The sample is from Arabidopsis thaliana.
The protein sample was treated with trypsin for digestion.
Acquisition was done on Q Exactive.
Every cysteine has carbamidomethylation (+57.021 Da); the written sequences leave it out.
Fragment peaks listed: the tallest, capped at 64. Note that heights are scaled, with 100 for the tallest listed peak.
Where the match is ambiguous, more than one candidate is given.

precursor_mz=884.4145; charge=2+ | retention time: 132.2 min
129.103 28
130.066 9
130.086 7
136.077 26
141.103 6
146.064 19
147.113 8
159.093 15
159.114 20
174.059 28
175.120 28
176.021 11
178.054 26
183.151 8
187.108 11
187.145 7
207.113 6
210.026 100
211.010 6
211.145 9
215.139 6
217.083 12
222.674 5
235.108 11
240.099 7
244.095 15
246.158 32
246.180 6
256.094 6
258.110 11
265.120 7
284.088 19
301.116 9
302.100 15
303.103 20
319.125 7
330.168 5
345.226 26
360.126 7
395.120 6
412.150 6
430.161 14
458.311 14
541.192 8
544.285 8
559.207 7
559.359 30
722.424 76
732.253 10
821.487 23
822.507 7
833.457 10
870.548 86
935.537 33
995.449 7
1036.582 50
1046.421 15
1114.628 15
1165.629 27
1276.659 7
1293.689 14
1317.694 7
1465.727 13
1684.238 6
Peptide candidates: {"(ac)-MEGDQETNVYTLVAR": "99%"}
Modifications: acetylation on the N-terminus | Elemental formula: C74H118N20O28S | Calculated mass: 1766.8145 Da | Error: -0.0 ppm | Explained intensity: 55% | Bond coverage: 14 of 14 | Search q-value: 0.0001 | Observed mass: 1766.814 Da
Peaks accounted for:
* 722.424 = y6
* 1036.582 = y9
* 935.537 = y8
* 246.158 = y2
* 559.359 = y5
* 175.120 = y1
* 174.059 = b1
* 1165.629 = y10
* 345.226 = y3
* 136.077 = imm. Y
* 821.487 = y7
* 303.103 = b2
* 146.064 = a1
* 284.088 = int. EGD-H2O
* 302.100 = int. EGD
* 1046.421 = b9
* 244.095 = int. DQ
* 458.311 = y4
* 1293.689 = y11
* 430.161 = int. EGDQ
* 1465.727 = y13
* 258.110 = int. QE
* 732.253 = b6
* 301.116 = int. GDQ
* 187.145 = int. TL-CO
* 1276.659 = y11-NH3
* 360.126 = b3
* 265.120 = int. YT
* 240.099 = int. QE-H2O
* 215.139 = int. TL